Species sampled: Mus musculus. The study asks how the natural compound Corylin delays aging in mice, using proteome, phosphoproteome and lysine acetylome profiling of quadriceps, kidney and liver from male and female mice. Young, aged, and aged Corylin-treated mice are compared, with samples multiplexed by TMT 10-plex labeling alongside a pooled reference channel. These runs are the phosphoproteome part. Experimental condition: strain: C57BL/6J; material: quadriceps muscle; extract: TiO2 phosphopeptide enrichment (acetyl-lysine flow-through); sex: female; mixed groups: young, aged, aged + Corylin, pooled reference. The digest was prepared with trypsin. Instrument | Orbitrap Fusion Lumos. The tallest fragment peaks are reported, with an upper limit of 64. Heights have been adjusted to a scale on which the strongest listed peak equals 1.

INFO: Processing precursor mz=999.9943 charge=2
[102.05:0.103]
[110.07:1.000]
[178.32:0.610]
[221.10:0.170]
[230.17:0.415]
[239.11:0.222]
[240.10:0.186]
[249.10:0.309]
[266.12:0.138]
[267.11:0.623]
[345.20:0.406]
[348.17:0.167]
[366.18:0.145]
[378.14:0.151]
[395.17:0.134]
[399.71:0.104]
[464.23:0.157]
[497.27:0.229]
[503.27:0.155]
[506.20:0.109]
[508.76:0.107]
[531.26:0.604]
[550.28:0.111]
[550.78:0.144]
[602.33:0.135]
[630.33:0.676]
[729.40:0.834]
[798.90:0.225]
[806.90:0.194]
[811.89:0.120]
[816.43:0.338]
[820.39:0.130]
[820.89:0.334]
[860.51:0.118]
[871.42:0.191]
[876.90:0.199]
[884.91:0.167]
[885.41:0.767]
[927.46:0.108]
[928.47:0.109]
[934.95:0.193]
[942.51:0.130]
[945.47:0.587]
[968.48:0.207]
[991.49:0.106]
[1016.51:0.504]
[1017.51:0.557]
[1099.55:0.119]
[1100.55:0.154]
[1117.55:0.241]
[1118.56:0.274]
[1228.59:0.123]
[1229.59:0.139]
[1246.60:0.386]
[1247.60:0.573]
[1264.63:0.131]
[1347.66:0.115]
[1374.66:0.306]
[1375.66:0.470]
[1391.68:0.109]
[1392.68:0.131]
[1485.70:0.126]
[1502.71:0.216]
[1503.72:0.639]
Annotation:
mz,ion
102.05,Imm-E
110.07,Imm-H
230.17,cleaved tag
239.11,internal-HE-28
249.10,internal-HE-18
266.12,internal-QH
267.11,internal-HE
345.20,b1
348.17,internal-HEV-18
366.18,internal-HEV
395.17,internal-QHE
497.27,y4
503.27,a3
531.26,b3
602.33,a4
630.33,b4
729.40,b5
816.43,b6
820.39,b13^2+
884.91,b14^2+
927.46,b7-18
928.47,b7-18 13C
945.47,b7
991.49,parent-17^2+
1016.51,b8
1017.51,b8 13C
1099.55,b9-18
1100.55,b9-18 13C
1117.55,b9
1118.56,b9 13C
1228.59,b10-18
1229.59,b10-18 13C
1246.60,b10
1247.60,b10 13C
1374.66,b11
1375.66,b11 13C
1485.70,b12-17
1502.71,b12
Interpretation: [+229.1629]-DGEVVSEATQ[+0.9840]QQHEVL (prob. 98%)
Modified residues: a TMT 6/10/11-plex tag on the N-terminus and deamidation on Q10; Chemical formula: C81[13C]4H136N21[15N]O33; Mass error: -0.2 ppm; Protein: Desmin (Des, P31001); Residues: 454-469; Taxon: Mus musculus; Order not shown by the fragments: G2-E3, V15-L16